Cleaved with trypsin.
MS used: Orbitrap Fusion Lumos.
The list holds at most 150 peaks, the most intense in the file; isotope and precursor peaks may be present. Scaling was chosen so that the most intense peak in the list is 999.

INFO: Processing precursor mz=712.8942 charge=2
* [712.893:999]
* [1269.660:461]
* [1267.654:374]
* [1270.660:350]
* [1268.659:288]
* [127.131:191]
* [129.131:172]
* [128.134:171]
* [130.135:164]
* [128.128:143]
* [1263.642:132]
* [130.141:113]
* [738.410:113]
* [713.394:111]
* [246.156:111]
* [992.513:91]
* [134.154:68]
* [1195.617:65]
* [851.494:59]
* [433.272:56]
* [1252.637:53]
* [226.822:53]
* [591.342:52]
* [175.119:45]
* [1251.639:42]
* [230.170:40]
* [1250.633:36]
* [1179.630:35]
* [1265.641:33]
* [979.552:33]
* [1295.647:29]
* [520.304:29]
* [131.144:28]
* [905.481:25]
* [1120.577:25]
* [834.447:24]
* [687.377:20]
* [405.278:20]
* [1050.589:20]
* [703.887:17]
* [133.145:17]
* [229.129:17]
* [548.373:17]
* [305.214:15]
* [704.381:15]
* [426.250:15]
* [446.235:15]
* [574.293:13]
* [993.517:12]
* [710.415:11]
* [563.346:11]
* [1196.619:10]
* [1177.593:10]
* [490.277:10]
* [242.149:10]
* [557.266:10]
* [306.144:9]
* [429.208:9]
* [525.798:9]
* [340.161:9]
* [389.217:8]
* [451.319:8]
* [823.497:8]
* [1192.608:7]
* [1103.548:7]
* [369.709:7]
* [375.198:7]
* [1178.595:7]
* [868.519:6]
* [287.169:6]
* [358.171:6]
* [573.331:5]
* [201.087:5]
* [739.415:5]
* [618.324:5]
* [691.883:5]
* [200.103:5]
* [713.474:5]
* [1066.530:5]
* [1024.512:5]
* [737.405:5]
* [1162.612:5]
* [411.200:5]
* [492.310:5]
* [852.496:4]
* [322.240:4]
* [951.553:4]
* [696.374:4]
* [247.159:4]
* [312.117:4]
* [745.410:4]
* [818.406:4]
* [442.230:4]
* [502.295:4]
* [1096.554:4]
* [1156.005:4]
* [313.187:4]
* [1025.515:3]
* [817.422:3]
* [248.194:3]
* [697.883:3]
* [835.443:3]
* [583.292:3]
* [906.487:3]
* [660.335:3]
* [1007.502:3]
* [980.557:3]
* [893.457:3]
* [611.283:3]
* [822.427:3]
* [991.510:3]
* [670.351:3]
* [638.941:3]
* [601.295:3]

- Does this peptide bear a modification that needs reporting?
  Yes, as follows: a TMTpro tag on the N-terminus.

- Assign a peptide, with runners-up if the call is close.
  1. [+304.2071]-QSAFLQAEAR [99%]

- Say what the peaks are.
  127.131: reporter; 128.128: reporter; 128.134: reporter; 129.131: reporter; 130.135: reporter; 130.141: reporter; 131.144: reporter; 133.145: reporter; 134.154: reporter; 175.119: y1; 229.129: y2-NH3; 246.156: y2; 247.159: y2 isotope; 305.214: whole tag; 306.144: internal SAF; 313.187: internal LQA; 358.171: y3-NH3; 375.198: y3; 389.217: internal FLQ; 405.278: a1; 429.208: y4-NH3; 433.272: b1; 442.230: internal LQAE; 446.235: y4; 492.310: a2; 502.295: b2-H2O; 520.304: b2; 557.266: y5-NH3; 563.346: a3; 573.331: b3-H2O; 574.293: y5; 591.342: b3; 670.351: y6-NH3; 687.377: y6; 703.887: precursor-H2O++; 710.415: a4; 712.893: precursor++; 713.394: precursor++ isotope; 738.410: b4; 739.415: b4 isotope; 817.422: y7-NH3; 823.497: a5; 834.447: y7; 835.443: y7 isotope; 851.494: b5; 852.496: b5 isotope; 905.481: y8; 906.487: y8 isotope; 951.553: a6; 979.552: b6; 980.557: b6 isotope; 992.513: y9; 993.517: y9 isotope; 1050.589: b7; 1162.612: b8-NH3; 1179.630: b8